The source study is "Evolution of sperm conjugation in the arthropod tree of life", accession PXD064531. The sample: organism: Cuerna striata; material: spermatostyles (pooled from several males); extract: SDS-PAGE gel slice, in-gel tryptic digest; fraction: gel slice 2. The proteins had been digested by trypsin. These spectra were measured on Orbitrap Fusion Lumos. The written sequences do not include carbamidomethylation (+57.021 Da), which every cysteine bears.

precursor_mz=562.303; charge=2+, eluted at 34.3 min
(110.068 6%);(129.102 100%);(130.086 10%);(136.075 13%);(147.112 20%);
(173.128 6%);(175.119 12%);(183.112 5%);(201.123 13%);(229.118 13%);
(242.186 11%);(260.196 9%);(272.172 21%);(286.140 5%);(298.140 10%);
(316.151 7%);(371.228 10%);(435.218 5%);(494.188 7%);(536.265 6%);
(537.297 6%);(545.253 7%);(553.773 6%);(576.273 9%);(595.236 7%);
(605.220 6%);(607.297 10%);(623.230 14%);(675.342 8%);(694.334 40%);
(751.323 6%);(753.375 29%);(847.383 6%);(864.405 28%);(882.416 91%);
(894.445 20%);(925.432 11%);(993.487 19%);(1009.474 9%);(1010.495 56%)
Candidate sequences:
- LKESENYIK, probability 99%
Modifications: none | Elemental formula: C50H82N12O17 | Observed mass: 1122.591 Da | Order taken from the database: L1-K2, S4-E5, N6-Y7
Fragment annotation: y1-H2O at 129.102, y1-NH3 at 130.086, Y immonium at 136.075, y1 at 147.112, b2 at 242.186, y2 at 260.196, b3 at 371.228, internal SENY at 494.188, y4 at 537.297, y6 at 753.375, b7-NH3 at 847.383, b7 at 864.405, y7 at 882.416, y8-NH3 at 993.487
Another precursor seems to contribute: IDSISATNSSK/2 at m/z 561.79, with b2 at 229.118, b3 at 316.151, y4 at 435.218, y5 at 536.265, y7 at 694.334, y9 at 894.445, y10 at 1009.474